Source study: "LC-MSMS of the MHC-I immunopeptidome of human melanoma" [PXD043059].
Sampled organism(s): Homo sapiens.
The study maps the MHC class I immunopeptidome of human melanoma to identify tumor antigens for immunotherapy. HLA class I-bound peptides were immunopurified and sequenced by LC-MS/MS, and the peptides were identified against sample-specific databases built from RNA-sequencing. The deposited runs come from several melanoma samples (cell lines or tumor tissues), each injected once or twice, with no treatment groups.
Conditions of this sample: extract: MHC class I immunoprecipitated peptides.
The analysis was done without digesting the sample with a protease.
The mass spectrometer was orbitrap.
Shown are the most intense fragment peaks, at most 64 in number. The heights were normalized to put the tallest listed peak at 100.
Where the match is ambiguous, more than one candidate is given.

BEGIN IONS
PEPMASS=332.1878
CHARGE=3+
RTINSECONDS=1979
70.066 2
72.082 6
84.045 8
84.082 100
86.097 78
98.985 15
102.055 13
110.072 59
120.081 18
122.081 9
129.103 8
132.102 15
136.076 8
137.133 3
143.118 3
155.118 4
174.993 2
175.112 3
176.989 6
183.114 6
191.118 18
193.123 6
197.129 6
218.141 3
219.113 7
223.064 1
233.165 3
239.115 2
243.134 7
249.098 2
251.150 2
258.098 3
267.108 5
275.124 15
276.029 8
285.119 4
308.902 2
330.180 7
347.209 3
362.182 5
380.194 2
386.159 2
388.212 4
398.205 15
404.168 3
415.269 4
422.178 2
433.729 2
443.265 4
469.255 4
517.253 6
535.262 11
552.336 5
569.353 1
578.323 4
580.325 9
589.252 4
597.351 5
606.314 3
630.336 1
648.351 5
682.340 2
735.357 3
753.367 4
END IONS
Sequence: KAFIHHEL, 0.99
Molecular formula: C47H71N13O11
Calculated mass: 993.5396 Da
Precursor mass error: +2.0 ppm
Cleavages seen: 5 of 7
Source protein: Dynamin-2 (DNM2, P50570)
Position in protein: 688-695
Order taken from the database: A2-F3, H6-E7
Peak labels: y1 +L (132.102), y3 +HE (398.205), y4 +H (535.262), y5 +I (648.351), y7++ +AF (433.729), b3 +KAF (347.209), b5 +IH (597.351), y2-H2O (243.134), y3-H2O (380.194), y4-H2O (517.253), y5-H2O (630.336), b2-NH3 (183.114), b3-NH3 (330.180), b4-NH3 (443.265), b5-NH3 (580.325), a5 (569.353), int(AF-CO) (191.118), int(AF) (219.113), int(HE-CO) (239.115), int(HE-H2O) (249.098), int(IH) (251.150), int(HE) (267.108), int(HH) (275.124), int(HHE-H2O) (386.159), int(IHH) (388.212), int(HHE) (404.168), int(AFIH) (469.255), imm(E-H2O) (84.045), imm(K-NH3) (84.082), imm(L/I) (86.097), imm(E) (102.055), imm(H) (110.072), imm(F) (120.081)